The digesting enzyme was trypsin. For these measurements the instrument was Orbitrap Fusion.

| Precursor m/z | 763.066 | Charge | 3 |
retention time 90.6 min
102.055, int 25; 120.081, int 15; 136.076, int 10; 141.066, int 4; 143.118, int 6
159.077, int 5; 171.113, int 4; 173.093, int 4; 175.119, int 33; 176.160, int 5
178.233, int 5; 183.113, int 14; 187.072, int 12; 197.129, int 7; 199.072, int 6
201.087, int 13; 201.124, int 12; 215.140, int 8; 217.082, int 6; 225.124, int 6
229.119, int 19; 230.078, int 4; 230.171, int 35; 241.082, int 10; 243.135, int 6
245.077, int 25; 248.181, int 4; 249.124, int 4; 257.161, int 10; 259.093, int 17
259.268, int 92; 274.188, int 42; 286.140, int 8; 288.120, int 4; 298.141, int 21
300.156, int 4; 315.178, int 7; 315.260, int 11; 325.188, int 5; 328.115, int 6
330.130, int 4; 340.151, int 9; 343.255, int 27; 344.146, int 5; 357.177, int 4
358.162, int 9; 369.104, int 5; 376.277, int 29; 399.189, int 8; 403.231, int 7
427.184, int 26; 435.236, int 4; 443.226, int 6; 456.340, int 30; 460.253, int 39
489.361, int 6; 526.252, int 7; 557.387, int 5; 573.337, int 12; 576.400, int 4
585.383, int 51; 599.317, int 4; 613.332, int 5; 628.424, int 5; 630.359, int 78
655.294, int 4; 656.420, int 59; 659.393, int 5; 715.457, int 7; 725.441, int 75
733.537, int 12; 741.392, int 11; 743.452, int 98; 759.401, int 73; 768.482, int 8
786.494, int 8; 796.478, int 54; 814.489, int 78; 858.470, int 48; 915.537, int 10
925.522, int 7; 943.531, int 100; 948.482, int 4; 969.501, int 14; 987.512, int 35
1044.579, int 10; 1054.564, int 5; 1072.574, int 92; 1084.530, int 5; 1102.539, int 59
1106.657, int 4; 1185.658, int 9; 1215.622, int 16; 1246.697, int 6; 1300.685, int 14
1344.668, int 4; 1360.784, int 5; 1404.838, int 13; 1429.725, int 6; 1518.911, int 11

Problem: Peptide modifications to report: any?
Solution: Yes, the following: a TMT 6/10/11-plex tag on the N-terminus.

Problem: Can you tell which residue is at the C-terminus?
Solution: R = arginine.

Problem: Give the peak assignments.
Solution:
ion	m/z
y1	175.119
y2	274.188
y3	403.231
y4	460.253
y5	573.337
y6	630.359
y7	759.401
y8	858.470
y9	987.512
y10	1102.539
y11	1215.622
y12	1344.668
b1	343.255
b2	456.340
b3	585.383
b4	656.420
b5	743.452
b6	814.489
b7	943.531
b8	1072.574
b9	1185.658
b10	1300.685
b11	1429.725
y2-NH3	257.161
y4-NH3	443.226
y6-NH3	613.332
y7-H2O	741.392
y9-H2O	969.501
y10-H2O	1084.530
b5-H2O	725.441
b6-H2O	796.478
b7-H2O	925.522
b8-H2O	1054.564
a1	315.260
a3	557.387
a4	628.424
a5	715.457
a6	786.494
a7	915.537
a8	1044.579
int AS-H2O	141.066
int GI-CO	143.118
int AS	159.077
int GI	171.113
int EA-CO	173.093
int EG	187.072
int EA	201.087
int LD-CO	201.124
int IE-CO	215.140
int DE-CO	217.082
int IE-H2O	225.124
int LD	229.119
int EE-H2O	241.082
int IE	243.135
int DE	245.077
int EE	259.093
int VEG	286.140
int EAS	288.120
int EGI	300.156
int AEE	330.130
int ELD-H2O	340.151
int DEV	344.146
int EGIG	357.177
int ELD	358.162
imm. E	102.055
intact tag	230.171

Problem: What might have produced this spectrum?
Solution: (tmt)-IIEASAEELDEVEGIGEVR
Assignment confidence: 99%

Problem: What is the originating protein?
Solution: DNA integrity scanning protein DisA (disA, P37573), residues 321 to 339.